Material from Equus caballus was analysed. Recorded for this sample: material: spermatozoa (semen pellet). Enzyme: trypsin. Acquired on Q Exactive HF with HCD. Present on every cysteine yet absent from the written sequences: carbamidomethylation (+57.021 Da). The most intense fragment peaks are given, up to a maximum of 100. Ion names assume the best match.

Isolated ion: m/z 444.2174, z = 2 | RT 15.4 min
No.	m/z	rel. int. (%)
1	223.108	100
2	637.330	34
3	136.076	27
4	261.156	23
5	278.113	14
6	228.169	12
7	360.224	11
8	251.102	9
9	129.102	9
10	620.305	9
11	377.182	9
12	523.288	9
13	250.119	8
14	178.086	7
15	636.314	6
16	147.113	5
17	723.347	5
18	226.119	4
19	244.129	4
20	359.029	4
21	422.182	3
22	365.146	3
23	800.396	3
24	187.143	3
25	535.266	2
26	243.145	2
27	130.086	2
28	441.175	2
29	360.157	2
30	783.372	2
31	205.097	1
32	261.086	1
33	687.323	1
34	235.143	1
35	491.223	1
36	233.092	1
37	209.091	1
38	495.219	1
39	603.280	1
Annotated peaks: y1 147.11, y2 261.16, y3 360.22, y4 523.29, y5 637.33, y6 800.40, b2 251.10, b3 365.15, y1-H2O 129.10, y1-NH3 130.09, y2-H2O 243.15, y2-NH3 244.13, y5-NH3 620.31, y6-NH3 783.37, b2-H2O 233.09, a2 223.11, internal-YN-CO 250.12, internal-YN 278.11, internal-NYV 377.18, internal-YNY 441.18, internal-NYVN 491.22, immonium Y 136.08
Candidate: SYNYVNK (99%)
Elemental formula: C40H58N10O13
Calculated mass: 886.4185 Da
Cleavages seen: 6 of 6
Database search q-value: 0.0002
Protein: NPC intracellular cholesterol transporter 2 (NPC2, F7CIW5)
Residues: 106-112
Protein's organism: Equus caballus
Order taken from the database: none